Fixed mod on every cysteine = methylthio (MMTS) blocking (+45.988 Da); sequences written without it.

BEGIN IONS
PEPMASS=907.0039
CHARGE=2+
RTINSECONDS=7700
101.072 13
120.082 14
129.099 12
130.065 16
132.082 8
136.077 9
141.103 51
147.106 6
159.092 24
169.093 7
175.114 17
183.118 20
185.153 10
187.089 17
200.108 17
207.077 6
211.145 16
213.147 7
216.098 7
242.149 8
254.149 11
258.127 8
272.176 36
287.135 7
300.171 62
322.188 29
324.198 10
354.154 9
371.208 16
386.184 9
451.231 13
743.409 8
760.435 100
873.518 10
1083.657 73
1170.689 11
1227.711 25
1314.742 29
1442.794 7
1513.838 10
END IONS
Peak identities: 322.188 y2, 451.231 y3, 760.435 y6, 873.518 y7, 1083.657 y9, 1170.689 y10, 1227.711 y11, 1314.742 y12, 1442.794 y13, 1513.838 y14, 300.171 b2, 371.208 b3, 743.409 y6-17, 272.176 a2, 211.145 int(PL), 216.098 int(QS), 287.135 int(AQS), 386.184 int(WAQ), 101.072 Q immonium, 120.082 F immonium, 159.092 W immonium
Call: LWAQSGSPLIPLVEFR - 0.99
Modified residues: none
Calculated mass: 1811.9934 Da
Precursor mass error: -0.1 ppm
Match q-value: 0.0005
Precursor neutral mass: 1811.993 Da

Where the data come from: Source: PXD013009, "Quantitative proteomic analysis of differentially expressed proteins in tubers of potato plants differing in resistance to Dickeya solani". Sampled organism(s): Solanum tuberosum. Lyophilized tuber tissue solubilized in ammonium bicarbonate/SDS, acetone precipitated, Lys-C and trypsin digested; nanoACQUITY BEH C18 nano-LC (5-35% acetonitrile, 180 min) coupled to Q Exactive, data-dependent MS/MS. Conditions of this sample: material: tuber tissue. Proteins were digested with trypsin. Mass spectrometer: Q Exactive.